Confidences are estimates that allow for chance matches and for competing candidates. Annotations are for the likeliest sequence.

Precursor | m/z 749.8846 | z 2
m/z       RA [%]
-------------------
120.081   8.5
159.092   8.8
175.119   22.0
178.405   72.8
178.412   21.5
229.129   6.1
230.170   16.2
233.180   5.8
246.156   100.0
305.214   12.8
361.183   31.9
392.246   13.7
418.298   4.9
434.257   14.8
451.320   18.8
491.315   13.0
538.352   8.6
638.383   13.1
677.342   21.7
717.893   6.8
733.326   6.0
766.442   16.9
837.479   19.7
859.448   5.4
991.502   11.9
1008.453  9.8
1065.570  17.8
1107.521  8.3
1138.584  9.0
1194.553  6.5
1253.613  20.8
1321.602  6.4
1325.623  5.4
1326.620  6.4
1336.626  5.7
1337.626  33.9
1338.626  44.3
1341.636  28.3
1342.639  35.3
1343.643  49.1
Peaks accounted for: {"175.12": "y1+ +R", "246.16": "y2+ +A", "361.18": "y3+ +D", "733.33": "y6+ +AWD", "1008.45": "y8+ +FQ", "1107.52": "y9+ +V", "392.25": "b1+ +[+304.2071]-S", "491.32": "b2+ +V", "638.38": "b3+ +F", "766.44": "b4+ +Q", "837.48": "b5+ +A", "1138.58": "b7+ +WD", "1253.61": "b8+ +D", "229.13": "y2-NH3+", "120.08": "immonium F", "159.09": "immonium W", "305.21": "tag ion"}
Rank 1: [+304.2071]-SVFQAWDDAR
How sure: 99%
Modified residues: a TMTpro tag on the N-terminus
Chemical formula: C61[13C]7H100N16[15N]2O20
Calculated monoisotopic mass: 1497.7537 Da
Error: +0.6 ppm
Share of listed intensity explained: 42%
Backbone bonds with an ion: 8 of 9
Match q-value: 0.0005
Protein: ATP-dependent RNA helicase A (DHX9, Q08211)
Specificity: one end was not made by the enzyme
Residues whose order the peaks leave open: W6-D7

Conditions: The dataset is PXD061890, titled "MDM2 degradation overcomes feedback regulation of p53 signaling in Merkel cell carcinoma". Sample origin: Homo sapiens. Proteolytic enzyme: trypsin. For these measurements the instrument was Orbitrap Fusion Lumos and fragmentation was done by HCD.